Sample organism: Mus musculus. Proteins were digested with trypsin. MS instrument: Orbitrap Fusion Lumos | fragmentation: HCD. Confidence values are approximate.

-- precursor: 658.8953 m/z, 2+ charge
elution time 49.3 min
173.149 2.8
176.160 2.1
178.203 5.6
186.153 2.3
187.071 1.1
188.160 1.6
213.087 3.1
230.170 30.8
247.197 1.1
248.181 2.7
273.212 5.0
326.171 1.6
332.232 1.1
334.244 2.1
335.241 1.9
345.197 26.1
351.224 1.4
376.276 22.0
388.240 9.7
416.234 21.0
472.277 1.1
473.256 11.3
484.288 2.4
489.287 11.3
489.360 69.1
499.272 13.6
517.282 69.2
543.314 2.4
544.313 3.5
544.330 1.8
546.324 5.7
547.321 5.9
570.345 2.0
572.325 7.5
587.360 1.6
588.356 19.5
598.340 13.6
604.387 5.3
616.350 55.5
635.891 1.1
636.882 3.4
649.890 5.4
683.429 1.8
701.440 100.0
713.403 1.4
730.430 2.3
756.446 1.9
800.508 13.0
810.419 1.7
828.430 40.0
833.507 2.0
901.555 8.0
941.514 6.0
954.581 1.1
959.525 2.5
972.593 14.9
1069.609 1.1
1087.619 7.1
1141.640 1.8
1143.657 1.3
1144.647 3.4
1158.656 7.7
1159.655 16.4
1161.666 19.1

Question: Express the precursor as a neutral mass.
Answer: 1315.776 Da, calculated as (m/z − 1.00728) × 2.

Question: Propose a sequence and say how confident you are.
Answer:
  (+229.16)-DATVPDLK(+229.16) [99%]

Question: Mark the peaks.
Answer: 213.087 int. PD, 230.170 tag ion, 326.171 int. PDL, 345.197 b1, 351.224 y4^2, 376.276 y1, 388.240 a2, 416.234 b2, 489.287 a3, 489.360 y2, 499.272 b3-H2O, 517.282 b3, 587.360 y3-NH3, 588.356 a4, 598.340 b4-H2O, 604.387 y3, 616.350 b4, 649.890 precursor-H2O^2, 683.429 y4-H2O, 701.440 y4, 713.403 b5, 800.508 y5, 810.419 b6-H2O, 828.430 b6, 901.555 y6, 941.514 b7, 954.581 y7-H2O, 972.593 y7

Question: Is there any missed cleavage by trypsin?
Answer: No.